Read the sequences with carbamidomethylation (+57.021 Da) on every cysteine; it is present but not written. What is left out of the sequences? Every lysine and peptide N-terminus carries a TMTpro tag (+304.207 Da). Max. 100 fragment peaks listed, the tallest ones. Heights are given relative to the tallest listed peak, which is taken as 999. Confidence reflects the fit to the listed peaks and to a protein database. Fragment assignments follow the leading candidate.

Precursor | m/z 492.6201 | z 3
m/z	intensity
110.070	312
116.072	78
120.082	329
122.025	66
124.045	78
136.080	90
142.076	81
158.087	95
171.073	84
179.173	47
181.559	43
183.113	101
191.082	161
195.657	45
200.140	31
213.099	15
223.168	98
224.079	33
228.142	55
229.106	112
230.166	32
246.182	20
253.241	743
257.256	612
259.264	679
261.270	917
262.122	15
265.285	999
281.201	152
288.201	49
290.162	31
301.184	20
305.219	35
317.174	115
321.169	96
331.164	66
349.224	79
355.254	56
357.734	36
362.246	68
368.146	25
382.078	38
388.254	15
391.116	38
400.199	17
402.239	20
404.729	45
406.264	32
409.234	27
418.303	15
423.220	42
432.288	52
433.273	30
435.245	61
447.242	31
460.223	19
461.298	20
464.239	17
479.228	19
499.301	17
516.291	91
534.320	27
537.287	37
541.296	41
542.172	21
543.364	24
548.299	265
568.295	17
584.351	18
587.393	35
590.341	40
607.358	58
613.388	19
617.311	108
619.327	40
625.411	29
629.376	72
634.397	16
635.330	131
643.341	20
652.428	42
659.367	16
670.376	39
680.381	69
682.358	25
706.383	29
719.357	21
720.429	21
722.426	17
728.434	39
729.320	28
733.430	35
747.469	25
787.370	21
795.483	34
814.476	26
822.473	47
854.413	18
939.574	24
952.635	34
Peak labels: y_3 +LNR 402.24 | y_4 +N 516.29 | y_5 +I 629.38 | y_6 +V 728.43 | b_1 +Q 433.27 | b_2 +D 548.30 | b_3 +S 635.33 | b_3-H2O 617.31
Proposed peptides: {"QDSLVINLNR": "90%"}
Formula: C57[13C]7H111N17[15N]2O20
Monoisotopic mass: 1474.8428 Da
Mass error: -3.0 ppm
Share of listed intensity explained: 8%
Bond coverage: 7 of 9
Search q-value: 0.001
Observed mass: 1474.838 Da
Residues the ladder does not order: L8-R10

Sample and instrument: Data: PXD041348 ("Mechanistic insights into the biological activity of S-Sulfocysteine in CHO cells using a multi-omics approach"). The sample was sourced from Cricetulus griseus. The sample: run type: fraction series; strain: CHO-K1 GS; material: cells; extract: tryptic peptides, high pH reversed-phase fraction; fraction: fraction 3. Protease for the digest: trypsin. The instrument was timsTOF Pro.